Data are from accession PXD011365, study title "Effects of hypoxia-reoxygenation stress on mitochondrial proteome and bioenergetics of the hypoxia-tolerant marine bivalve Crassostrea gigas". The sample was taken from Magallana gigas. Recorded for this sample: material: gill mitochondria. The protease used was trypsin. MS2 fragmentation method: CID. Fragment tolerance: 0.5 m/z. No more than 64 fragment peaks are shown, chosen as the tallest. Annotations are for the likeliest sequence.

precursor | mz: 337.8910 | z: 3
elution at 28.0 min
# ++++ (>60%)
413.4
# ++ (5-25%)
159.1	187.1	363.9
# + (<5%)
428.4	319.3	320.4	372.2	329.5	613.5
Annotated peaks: 372.2 -> y3; 613.5 -> y5; 363.9 -> y6(2+); 413.4 -> y7(2+); 187.1 -> b2; 159.1 -> a2
Possible sequences:
  SVVIKIPQK | very strong, 99%
Molecular formula: C47H86N12O12; Explained intensity: 94%; Bonds covered: 4 of 8; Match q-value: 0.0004; Residues whose order the peaks leave open: S1-V2, K5-I6, P7-K9